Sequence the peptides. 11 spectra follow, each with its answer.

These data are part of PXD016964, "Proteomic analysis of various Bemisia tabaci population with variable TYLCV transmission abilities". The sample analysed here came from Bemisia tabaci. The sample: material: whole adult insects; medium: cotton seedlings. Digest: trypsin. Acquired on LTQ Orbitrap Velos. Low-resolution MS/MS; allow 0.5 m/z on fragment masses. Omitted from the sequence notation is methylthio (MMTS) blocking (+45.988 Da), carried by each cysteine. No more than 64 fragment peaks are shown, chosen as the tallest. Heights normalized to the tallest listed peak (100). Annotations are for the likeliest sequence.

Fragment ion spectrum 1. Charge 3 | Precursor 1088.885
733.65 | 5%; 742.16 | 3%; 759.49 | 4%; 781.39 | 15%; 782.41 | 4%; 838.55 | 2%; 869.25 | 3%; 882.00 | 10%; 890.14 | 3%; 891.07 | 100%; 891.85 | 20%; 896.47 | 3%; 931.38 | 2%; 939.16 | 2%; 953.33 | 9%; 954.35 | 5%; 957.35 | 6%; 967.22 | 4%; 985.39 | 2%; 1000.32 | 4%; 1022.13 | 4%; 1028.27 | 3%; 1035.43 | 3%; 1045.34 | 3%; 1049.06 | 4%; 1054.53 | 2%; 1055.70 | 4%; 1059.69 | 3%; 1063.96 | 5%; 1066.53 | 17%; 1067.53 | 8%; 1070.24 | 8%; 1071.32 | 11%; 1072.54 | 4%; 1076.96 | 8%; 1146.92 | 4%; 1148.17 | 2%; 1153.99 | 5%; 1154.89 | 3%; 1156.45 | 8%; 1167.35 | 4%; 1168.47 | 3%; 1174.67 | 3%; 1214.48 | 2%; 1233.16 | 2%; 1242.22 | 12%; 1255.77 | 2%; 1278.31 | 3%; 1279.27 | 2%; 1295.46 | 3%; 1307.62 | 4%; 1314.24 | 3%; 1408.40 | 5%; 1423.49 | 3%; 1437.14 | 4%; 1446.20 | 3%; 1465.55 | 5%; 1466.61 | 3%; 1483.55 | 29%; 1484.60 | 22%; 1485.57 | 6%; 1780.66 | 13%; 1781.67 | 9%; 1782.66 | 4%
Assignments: {"891.07": "y16²⁺", "1483.55": "b14", "1484.60": "b14 13C", "1066.53": "y10", "781.39": "y7", "1780.66": "y16", "1242.22": "b23²⁺", "882.00": "y16-H2O²⁺", "953.33": "y9", "1781.67": "y16 13C", "957.35": "b9", "1153.99": "y21²⁺", "954.35": "y9 13C", "1408.40": "y26²⁺", "782.41": "y7 13C", "1049.06": "b19²⁺", "1307.62": "y24²⁺", "1167.35": "y11", "1446.20": "b27²⁺", "896.47": "y8", "1168.47": "y11 13C", "1423.49": "y13", "1295.46": "y12", "1314.24": "b25²⁺"}
Likeliest peptide: LSFTNSGLHKPSTIPPYQQTLGDGSYTPTR via the M+1 peak
Confidence in the match: good, 90%
Alternative assignments: none close
Measured neutral mass: 3263.633 Da (M+1 peak); Residues whose order the peaks leave open: L1-T4, N5-S6, G7-H9, K10-I14, P15-Y17, G24-S25, Y26-T27, P28-R30

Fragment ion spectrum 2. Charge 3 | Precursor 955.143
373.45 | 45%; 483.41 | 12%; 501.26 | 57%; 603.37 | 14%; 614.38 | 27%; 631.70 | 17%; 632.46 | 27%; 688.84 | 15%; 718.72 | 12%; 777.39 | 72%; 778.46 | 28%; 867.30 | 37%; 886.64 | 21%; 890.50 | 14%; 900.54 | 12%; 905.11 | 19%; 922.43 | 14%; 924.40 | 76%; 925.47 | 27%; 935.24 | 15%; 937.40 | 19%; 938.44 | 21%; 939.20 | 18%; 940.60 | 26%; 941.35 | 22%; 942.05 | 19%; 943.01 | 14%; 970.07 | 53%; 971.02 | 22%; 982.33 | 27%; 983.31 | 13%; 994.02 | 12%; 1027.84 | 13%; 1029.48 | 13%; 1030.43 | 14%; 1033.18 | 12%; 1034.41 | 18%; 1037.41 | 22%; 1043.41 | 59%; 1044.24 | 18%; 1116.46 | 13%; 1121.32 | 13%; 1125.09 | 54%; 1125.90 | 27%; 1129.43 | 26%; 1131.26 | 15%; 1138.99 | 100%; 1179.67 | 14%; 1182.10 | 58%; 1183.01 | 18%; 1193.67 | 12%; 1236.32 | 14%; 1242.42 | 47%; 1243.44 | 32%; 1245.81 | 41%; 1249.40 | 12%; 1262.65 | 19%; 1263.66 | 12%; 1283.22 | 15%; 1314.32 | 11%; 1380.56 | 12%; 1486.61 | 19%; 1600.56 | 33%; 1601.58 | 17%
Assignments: {"924.40": "y7", "777.39": "y6", "1043.41": "b18²⁺", "501.26": "y4", "1125.09": "b19²⁺", "970.07": "b17²⁺", "1242.42": "b11", "373.45": "y3", "1245.81": "b21²⁺", "867.30": "y14²⁺", "1600.56": "b14", "1243.44": "b11 13C", "778.46": "y6 13C", "614.38": "y5", "982.33": "b9", "925.47": "y7 13C", "1129.43": "b10", "1037.41": "y8", "1262.65": "y10", "1486.61": "b13", "1034.41": "b18-H2O²⁺", "1601.58": "b14 13C", "688.84": "y11²⁺", "603.37": "b6", "983.31": "b9 13C", "1263.66": "y10 13C"}
Likeliest peptide: FIN[Deamidated]GAVDTYFIDENPQLFYLQPTR via the M+1 peak
Confidence in the match: good, 90%
Alternative assignments: none close
Measured neutral mass: 2862.407 Da (M+1 peak); Residues whose order the peaks leave open: F1-V6, D7-Y9, D12-E13, P15-Q16, P22-R24

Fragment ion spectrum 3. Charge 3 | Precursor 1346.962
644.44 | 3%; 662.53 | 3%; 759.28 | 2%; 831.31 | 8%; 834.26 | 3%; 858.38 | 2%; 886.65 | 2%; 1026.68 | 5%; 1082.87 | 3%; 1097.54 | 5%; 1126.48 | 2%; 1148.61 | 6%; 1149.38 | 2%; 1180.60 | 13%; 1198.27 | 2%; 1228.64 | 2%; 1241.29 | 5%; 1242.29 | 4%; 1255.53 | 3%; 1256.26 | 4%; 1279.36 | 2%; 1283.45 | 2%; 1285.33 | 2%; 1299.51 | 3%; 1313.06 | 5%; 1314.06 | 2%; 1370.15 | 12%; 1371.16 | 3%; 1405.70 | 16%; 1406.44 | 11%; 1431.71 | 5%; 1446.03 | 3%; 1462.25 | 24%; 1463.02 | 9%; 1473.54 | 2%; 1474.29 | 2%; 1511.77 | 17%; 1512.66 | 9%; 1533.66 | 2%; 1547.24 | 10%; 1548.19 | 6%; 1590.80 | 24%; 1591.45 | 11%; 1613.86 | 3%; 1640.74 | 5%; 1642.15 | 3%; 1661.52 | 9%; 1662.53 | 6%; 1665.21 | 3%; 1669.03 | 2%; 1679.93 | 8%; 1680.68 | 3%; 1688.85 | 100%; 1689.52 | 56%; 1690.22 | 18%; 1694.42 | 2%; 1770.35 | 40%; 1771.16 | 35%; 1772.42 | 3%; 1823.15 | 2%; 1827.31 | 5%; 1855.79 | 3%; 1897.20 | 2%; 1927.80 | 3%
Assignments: {"1688.85": "y32²⁺", "1770.35": "y33²⁺", "1462.25": "y27²⁺ or b29-H2O²⁺", "1590.80": "y30²⁺", "1511.77": "y28²⁺ or b16-NH3", "1405.70": "y26²⁺", "1370.15": "y25²⁺", "1547.24": "y29²⁺", "1661.52": "y16", "1679.93": "y32-H2O²⁺", "831.31": "y16²⁺", "1662.53": "y16 13C", "1148.61": "y21²⁺", "1313.06": "y24²⁺", "1026.68": "y19²⁺", "1255.53": "y23²⁺", "662.53": "b7", "644.44": "b7-H2O", "858.38": "b9", "1198.27": "y22²⁺", "1228.64": "b13"}
Likeliest peptide: ALSGGIYPVSAVLANDDVMLCIQPGEHGSTYGGNPLACR via the M+1 peak
Confidence in the match: firm, 98%
Alternative assignments: none close
Measured neutral mass: 4037.864 Da (M+1 peak); Residues whose order the peaks leave open: A1-I6, P8-V9, A11-L13, M19-L20, C21-Q23, P24-R39

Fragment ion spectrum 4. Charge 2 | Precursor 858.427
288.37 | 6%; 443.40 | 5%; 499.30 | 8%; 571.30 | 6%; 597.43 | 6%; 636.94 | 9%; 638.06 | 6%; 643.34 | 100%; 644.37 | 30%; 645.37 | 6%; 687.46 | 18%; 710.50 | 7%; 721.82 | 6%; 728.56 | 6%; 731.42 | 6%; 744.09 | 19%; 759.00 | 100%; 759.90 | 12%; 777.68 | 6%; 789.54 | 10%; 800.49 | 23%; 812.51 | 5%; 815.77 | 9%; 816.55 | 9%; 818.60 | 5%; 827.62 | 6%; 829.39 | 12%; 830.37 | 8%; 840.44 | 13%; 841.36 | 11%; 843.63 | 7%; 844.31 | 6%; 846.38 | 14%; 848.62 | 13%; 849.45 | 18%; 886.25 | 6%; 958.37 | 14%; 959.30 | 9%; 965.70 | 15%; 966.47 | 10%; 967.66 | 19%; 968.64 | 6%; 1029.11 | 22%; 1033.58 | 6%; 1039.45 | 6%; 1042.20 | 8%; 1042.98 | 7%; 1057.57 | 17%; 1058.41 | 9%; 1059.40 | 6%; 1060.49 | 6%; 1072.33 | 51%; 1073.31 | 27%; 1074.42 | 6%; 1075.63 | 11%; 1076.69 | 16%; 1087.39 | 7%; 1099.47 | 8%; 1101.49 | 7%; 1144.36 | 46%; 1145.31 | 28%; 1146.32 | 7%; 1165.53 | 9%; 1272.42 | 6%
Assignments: {"643.34": "y5", "1072.33": "b10", "1144.36": "y10", "644.37": "y5 13C", "1145.31": "y10 13C", "1073.31": "b10 13C", "800.49": "y14²⁺", "744.09": "y13²⁺", "687.46": "y12²⁺", "958.37": "y8", "829.39": "y7", "959.30": "y8 13C", "636.94": "y11²⁺", "830.37": "y7 13C", "1087.39": "y9", "886.25": "b8", "1272.42": "y11", "571.30": "b5", "288.37": "y2"}
Likeliest peptide: DILTKGEEADPEEIR via the M+1 peak
Confidence in the match: firm, 99%
Alternative assignments: none close
Measured neutral mass: 1714.839 Da (M+1 peak); Residues whose order the peaks leave open: A9-D10, P11-E13, I14-R15

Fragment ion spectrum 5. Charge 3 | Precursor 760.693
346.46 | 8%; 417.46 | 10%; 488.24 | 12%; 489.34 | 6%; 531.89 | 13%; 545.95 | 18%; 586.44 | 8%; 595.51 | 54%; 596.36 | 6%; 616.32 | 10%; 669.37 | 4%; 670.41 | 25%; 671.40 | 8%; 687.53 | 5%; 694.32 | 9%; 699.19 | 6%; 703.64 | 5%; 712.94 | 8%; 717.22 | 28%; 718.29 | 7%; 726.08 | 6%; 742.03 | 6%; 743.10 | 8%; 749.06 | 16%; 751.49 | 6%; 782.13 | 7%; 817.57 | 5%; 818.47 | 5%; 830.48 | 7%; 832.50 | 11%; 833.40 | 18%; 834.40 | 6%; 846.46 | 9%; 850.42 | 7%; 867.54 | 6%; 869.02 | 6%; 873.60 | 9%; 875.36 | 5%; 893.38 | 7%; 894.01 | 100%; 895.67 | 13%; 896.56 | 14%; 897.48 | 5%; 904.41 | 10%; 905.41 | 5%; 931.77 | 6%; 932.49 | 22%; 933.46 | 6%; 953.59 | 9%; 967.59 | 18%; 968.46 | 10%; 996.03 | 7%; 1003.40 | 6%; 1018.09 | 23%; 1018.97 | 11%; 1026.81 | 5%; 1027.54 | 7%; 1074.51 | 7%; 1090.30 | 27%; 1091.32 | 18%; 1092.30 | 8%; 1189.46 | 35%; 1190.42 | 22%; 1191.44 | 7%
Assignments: {"894.01": "b7", "595.51": "y12²⁺", "1189.46": "y12", "717.22": "y8", "1090.30": "b9", "1018.09": "y19²⁺", "1190.42": "y12 13C", "967.59": "b17²⁺", "545.95": "b9²⁺", "1091.32": "b9 13C", "749.06": "b6-NH3 or y15-NH3²⁺", "896.56": "b15²⁺", "895.67": "y17²⁺", "488.24": "y6", "832.50": "b14²⁺", "616.32": "y7", "953.59": "y18²⁺", "718.29": "y8 13C", "996.03": "b18²⁺", "830.48": "y9", "931.77": "b16²⁺", "699.19": "y8-H2O"}
Likeliest peptide: MLEDCKQPVPDFLTQAAGGGR via the M+1 peak
Confidence in the match: firm, 99%
Alternative assignments: none close
Measured neutral mass: 2279.057 Da (M+1 peak); Residues whose order the peaks leave open: M1-L2, C5-Q7, P8-V9, P10-F12, G19-R21

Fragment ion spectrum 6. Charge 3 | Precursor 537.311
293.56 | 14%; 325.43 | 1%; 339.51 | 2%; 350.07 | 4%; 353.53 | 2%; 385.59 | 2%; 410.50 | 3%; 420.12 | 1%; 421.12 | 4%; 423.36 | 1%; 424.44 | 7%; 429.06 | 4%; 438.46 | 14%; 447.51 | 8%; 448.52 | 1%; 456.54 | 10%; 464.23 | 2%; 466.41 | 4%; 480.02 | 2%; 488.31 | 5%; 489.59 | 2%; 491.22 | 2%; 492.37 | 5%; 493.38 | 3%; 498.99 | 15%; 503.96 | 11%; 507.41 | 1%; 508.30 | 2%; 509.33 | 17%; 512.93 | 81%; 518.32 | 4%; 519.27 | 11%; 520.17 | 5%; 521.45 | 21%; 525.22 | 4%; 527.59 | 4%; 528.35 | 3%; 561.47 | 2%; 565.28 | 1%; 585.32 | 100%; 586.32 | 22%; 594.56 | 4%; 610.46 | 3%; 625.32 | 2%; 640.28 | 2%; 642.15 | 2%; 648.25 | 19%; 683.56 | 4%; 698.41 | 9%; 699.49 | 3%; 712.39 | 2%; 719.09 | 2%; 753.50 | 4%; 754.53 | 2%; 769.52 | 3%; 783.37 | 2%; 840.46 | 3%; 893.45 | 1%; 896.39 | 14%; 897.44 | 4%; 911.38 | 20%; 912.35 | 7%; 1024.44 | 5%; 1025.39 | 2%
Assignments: {"585.32": "y5", "512.93": "b9²⁺", "586.32": "y5 13C", "911.38": "b8", "503.96": "b9-H2O²⁺", "456.54": "b8²⁺", "698.41": "y6", "912.35": "b8 13C", "488.31": "y4", "753.50": "b6", "525.22": "b4", "840.46": "b7", "769.52": "y7", "699.49": "y6 13C", "561.47": "b10²⁺", "640.28": "b5", "508.30": "b4-NH3", "754.53": "b6 13C"}
Likeliest peptide: KPIWDLSALPPFPK via the M+1 peak
Confidence in the match: firm, 99%
Alternative assignments: none close
Measured neutral mass: 1608.911 Da (M+1 peak); Residues whose order the peaks leave open: K1-W4, P11-K14

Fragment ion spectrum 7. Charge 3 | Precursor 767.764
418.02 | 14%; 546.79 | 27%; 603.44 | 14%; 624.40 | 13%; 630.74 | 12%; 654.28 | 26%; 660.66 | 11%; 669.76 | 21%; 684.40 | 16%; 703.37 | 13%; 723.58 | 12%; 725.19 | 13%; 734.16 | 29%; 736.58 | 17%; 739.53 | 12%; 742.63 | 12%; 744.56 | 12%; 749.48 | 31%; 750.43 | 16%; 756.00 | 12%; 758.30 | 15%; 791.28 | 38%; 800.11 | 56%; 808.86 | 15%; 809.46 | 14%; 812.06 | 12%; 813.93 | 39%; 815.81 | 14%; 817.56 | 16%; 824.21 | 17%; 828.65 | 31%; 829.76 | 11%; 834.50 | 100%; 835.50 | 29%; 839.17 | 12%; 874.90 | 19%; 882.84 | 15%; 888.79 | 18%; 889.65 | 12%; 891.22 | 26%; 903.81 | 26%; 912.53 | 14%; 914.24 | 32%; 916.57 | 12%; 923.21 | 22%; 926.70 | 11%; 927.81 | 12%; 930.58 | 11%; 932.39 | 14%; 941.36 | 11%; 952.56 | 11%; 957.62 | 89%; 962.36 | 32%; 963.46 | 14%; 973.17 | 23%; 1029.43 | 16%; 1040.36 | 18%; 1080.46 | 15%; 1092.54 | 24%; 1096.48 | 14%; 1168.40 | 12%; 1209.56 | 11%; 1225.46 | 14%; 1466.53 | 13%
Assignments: {"834.50": "y7", "957.62": "y18²⁺", "800.11": "y15-H2O²⁺", "962.36": "y8", "828.65": "b9", "734.16": "b15²⁺", "835.50": "y7 13C", "669.76": "b14²⁺", "1040.36": "b11", "684.40": "b7", "808.86": "y15²⁺", "1225.46": "b13", "963.46": "y8 13C", "624.40": "y5", "1466.53": "b15", "839.17": "b17²⁺", "630.74": "y11²⁺", "1168.40": "b12", "829.76": "b9 13C", "941.36": "b10"}
Likeliest peptide: SADLPSLGSIVQGLQPLSLNYK via the M+1 peak
Confidence in the match: good, 90%
Alternative assignments: none close
Measured neutral mass: 2300.270 Da (M+1 peak); Residues whose order the peaks leave open: S1-L4, P5-L7, G8-S9, P16-L17, S18-K22

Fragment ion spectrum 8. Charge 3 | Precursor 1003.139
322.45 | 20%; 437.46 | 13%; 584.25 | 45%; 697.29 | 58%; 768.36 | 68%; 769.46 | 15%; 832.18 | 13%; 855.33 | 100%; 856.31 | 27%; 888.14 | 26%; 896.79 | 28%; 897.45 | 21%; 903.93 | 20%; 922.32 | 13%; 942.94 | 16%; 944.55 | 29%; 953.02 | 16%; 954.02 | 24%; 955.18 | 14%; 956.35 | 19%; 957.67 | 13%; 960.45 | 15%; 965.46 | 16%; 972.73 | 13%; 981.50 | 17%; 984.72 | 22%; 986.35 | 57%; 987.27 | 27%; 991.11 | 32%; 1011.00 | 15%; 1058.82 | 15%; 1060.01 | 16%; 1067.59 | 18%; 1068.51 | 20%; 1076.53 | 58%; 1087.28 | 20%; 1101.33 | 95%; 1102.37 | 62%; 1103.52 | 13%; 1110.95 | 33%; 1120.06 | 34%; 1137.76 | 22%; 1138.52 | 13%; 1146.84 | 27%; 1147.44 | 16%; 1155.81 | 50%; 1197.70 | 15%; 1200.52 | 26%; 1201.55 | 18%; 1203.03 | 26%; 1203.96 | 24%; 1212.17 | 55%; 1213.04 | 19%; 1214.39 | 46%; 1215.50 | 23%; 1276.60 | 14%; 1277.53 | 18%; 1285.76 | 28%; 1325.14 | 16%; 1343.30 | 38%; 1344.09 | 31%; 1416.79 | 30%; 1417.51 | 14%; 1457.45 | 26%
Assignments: {"855.33": "y7", "1101.33": "y9", "768.36": "y6", "1102.37": "y9 13C", "697.29": "y5", "1076.53": "b19²⁺", "986.35": "y8", "1212.17": "b22²⁺", "1155.81": "b21²⁺", "1214.39": "y10", "584.25": "y4", "1343.30": "b24²⁺ or y11", "1120.06": "b20²⁺", "1110.95": "b20-H2O²⁺", "1416.79": "b25²⁺", "944.55": "b17-H2O²⁺", "1285.76": "b23²⁺", "896.79": "b16²⁺", "856.31": "y7 13C", "987.27": "y8 13C", "1203.03": "b22-H2O²⁺", "1457.45": "y12", "1200.52": "b11", "1215.50": "y10 13C", "1087.28": "b10", "903.93": "y15²⁺", "956.35": "b9", "1067.59": "b19-H2O²⁺", "1201.55": "b11 13C", "769.46": "y6 13C", "1011.00": "b18²⁺", "960.45": "y16²⁺", "1276.60": "b23-H2O²⁺"}
Likeliest peptide: LKDAQNTNAMLTTFNELDMSAIM[Oxidation]DFR via the M+1 peak
Confidence in the match: firm, 99%
Alternative assignments: none close
Measured neutral mass: 3006.395 Da (M+1 peak); Residues whose order the peaks leave open: L1-A9, T12-F14, N15-E16, D24-F25

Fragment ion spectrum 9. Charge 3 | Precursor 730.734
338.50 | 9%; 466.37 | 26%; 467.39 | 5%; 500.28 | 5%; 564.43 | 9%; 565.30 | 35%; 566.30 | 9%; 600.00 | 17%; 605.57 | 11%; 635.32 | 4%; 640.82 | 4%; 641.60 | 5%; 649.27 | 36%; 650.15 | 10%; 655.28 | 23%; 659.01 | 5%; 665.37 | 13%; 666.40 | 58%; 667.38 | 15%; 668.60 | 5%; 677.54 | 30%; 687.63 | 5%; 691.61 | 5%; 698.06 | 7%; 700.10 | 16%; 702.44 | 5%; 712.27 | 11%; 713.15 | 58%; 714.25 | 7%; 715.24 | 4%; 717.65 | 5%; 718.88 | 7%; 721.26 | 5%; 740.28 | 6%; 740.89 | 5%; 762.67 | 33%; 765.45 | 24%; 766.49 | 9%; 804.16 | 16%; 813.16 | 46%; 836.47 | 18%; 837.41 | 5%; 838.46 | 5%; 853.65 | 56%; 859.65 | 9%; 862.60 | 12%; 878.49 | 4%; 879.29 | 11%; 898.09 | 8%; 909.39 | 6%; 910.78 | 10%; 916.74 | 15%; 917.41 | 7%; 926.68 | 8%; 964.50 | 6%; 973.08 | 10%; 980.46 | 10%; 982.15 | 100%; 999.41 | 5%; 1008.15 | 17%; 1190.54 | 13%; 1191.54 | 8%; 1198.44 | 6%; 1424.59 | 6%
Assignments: {"982.15": "y17²⁺", "666.40": "y5", "713.15": "b13²⁺", "853.65": "b16-H2O²⁺", "813.16": "b15²⁺", "565.30": "y4", "762.67": "b14²⁺", "677.54": "b12²⁺", "466.37": "y3", "765.45": "y6", "836.47": "y7", "1008.15": "b18²⁺", "804.16": "b15-H2O²⁺", "667.38": "y5 13C", "1190.54": "b11", "665.37": "b6", "862.60": "b16²⁺", "605.57": "y10²⁺", "980.46": "b9", "973.08": "y17-H2O²⁺", "566.30": "y4 13C", "766.49": "y6 13C", "926.68": "b17²⁺", "1191.54": "b11 13C", "909.39": "b8", "837.41": "y7 13C", "467.39": "y3 13C", "500.28": "y8²⁺", "640.82": "y11²⁺"}
Likeliest peptide: IIPDLIDEAPLYAVTVQYR via the M+1 peak
Confidence in the match: firm, 99%
Alternative assignments: none close
Measured neutral mass: 2189.180 Da (M+1 peak); Residues whose order the peaks leave open: P3-I6, D7-E8, P10-L11

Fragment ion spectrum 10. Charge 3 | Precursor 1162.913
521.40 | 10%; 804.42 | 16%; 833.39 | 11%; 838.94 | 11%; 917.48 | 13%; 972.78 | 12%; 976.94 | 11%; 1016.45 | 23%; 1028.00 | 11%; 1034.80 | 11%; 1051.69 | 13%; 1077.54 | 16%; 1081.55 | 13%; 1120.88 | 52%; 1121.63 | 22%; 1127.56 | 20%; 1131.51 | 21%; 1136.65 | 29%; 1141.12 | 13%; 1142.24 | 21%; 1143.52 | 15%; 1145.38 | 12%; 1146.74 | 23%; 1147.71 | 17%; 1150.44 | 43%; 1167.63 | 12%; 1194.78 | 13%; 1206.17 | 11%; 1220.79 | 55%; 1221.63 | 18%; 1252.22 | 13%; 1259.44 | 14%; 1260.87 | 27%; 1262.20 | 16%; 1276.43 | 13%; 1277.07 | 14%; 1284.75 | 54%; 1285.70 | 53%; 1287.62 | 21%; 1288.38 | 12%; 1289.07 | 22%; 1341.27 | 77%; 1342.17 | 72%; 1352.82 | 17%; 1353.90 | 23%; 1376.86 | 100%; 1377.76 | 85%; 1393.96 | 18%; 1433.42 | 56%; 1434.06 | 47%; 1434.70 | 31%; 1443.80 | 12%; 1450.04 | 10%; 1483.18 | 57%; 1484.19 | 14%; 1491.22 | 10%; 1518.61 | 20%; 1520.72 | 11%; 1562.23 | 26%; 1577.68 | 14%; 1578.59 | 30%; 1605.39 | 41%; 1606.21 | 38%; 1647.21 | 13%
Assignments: {"1376.86": "y25²⁺", "1341.27": "y24²⁺", "1483.18": "y27²⁺", "1433.42": "y26²⁺", "1220.79": "y22²⁺", "1284.75": "y23²⁺", "1120.88": "y20²⁺", "1605.39": "y30²⁺", "1562.23": "y29²⁺", "1016.45": "y9", "1131.51": "y10", "1518.61": "y28²⁺", "804.42": "b8", "1577.68": "y14", "917.48": "b9", "976.94": "y17²⁺", "1520.72": "y13", "838.94": "y15²⁺", "521.40": "b5 or y5-H2O"}
Likeliest peptide: FQSSAVLALQEASEAYLVGLFEDTNLCAIHAK via the M+2 peak
Confidence in the match: firm, 98%
Alternative assignments: none close
Measured neutral mass: 3485.717 Da (M+2 peak); Residues whose order the peaks leave open: F1-Q2, E11-A12, S13-A15, Y16-L17, L20-E22, T24-K32

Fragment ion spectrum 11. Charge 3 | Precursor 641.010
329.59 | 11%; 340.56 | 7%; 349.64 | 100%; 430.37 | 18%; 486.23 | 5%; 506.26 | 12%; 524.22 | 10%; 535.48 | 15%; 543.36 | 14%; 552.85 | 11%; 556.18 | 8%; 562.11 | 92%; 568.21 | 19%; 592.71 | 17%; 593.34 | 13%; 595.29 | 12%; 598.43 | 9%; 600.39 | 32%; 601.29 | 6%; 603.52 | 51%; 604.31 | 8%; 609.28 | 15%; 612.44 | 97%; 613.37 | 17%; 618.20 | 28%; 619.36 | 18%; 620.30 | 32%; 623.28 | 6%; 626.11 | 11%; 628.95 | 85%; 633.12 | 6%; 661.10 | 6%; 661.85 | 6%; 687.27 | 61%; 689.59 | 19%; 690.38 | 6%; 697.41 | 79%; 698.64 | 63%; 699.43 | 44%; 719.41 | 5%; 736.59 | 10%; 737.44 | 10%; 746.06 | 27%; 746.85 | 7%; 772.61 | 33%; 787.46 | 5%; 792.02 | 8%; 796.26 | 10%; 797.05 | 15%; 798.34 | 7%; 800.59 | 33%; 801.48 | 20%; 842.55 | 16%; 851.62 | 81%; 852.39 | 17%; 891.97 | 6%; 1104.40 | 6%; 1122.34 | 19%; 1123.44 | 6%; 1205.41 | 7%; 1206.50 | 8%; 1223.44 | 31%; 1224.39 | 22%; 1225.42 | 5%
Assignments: {"612.44": "b11²⁺", "562.11": "b10²⁺", "851.62": "y16²⁺ or b8", "697.41": "y7", "603.52": "b11-H2O²⁺", "772.61": "y14²⁺", "600.39": "y6", "1223.44": "b11", "746.06": "b14²⁺", "1224.39": "b11 13C", "568.21": "y16³⁺", "689.59": "b13²⁺", "430.37": "y4", "592.71": "y11²⁺", "842.55": "y16-H2O²⁺", "609.28": "a6", "535.48": "y10²⁺", "543.36": "y5", "506.26": "b5-H2O", "552.85": "b10-H2O²⁺", "736.59": "b7", "524.22": "b5", "796.26": "b15²⁺", "1206.50": "b11-NH3", "792.02": "y15-H2O²⁺", "798.34": "y8", "601.29": "y6 13C", "661.10": "b12²⁺", "787.46": "b15-H2O²⁺"}
Likeliest peptide: AFTGFIVDRDTPGLTPGR via the M+1 peak
Confidence in the match: firm, 99%
Alternative assignments: none close
Measured neutral mass: 1920.008 Da (M+1 peak); Residues whose order the peaks leave open: A1-F2, T3-G4, I6-V7, R9-D10, P16-R18